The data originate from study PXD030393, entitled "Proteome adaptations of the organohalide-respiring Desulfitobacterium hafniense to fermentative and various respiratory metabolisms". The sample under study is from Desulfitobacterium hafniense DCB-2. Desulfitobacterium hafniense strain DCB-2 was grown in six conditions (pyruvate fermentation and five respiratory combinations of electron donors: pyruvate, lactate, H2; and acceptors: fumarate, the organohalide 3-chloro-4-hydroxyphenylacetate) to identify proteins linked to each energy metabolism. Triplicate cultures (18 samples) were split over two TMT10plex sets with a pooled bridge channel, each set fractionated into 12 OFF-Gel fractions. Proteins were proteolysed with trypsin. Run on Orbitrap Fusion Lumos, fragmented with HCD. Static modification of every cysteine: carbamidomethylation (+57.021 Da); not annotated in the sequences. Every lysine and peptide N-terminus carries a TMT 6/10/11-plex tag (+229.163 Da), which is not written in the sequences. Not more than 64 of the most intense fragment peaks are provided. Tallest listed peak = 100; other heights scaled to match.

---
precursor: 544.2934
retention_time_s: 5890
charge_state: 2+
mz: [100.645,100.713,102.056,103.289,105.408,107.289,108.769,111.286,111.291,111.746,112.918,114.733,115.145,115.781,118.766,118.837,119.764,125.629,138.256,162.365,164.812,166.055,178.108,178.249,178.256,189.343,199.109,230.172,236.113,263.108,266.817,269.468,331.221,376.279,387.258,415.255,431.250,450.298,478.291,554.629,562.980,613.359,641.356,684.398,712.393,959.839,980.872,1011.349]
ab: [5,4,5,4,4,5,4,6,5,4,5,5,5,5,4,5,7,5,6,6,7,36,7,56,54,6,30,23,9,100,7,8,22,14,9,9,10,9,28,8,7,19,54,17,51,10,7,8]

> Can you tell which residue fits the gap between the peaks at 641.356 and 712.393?
They sit 71.037 apart, and that matches alanine (A) (residue mass 71.037).

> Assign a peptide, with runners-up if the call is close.
TFYALPM(+15.99)
Estimated confidence: very high
Runners-up: -

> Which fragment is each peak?
263.108 -> y2, 641.356 -> b3, 712.393 -> b4, 166.055 -> y1, 199.109 -> y2-CH4SO, 478.291 -> b2, 230.172 -> tag ion, 331.221 -> b1, 613.359 -> a3, 684.398 -> a4, 450.298 -> a2, 102.056 -> y1-CH4SO

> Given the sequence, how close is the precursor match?
The calculated value is m/z 544.2884, and the resulting error is +9.2 ppm.

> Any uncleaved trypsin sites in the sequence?
Zero.